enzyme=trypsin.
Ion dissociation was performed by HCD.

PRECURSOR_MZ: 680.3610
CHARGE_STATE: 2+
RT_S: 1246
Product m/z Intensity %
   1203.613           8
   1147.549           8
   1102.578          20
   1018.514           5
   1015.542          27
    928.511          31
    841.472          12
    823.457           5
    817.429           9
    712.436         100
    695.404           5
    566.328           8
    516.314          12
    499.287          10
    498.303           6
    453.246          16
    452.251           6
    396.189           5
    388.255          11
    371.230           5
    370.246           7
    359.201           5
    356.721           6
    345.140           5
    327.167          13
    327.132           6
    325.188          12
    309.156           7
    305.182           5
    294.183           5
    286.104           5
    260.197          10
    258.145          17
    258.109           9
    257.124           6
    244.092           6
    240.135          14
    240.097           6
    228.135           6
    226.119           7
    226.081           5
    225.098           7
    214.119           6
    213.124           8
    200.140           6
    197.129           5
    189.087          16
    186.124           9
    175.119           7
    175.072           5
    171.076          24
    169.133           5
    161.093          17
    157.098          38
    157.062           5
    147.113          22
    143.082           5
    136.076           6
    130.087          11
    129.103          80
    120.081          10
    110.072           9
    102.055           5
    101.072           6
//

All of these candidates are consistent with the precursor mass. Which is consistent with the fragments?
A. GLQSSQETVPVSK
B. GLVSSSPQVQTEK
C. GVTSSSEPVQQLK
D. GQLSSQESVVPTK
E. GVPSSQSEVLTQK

Best fit: C
A count of matched b and y ions gives 1 for A, 1 for B, 13 for C, 1 for D and 3 for E.

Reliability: near certain
Identified fragments:
immonium Q: 101.072
immonium E: 102.055
a2: 129.103
y1-17: 130.087
y1: 147.113
int. SS-18: 157.062
b2: 157.098
int. TS-28: 161.093
int. PV-28: 169.133
int. TS-18: 171.076
int. SS: 175.072
int. TS: 189.087
int. PV: 197.129
int. VQ-28: 200.140
int. VQ: 228.135
b3-18: 240.135
int. QQ: 257.124
b3: 258.145
y2: 260.197
int. PVQ: 325.188
b4-18: 327.167
y6^2: 356.721
y3-18: 370.246
y3-17: 371.230
y3: 388.255
int. PVQQ: 453.246
y4-18: 498.303
y4-17: 499.287
y4: 516.314
int. PVQQL: 566.328
y6-17: 695.404
y6: 712.436
y7: 841.472
y8: 928.511
y9: 1015.542
y10: 1102.578
y11: 1203.613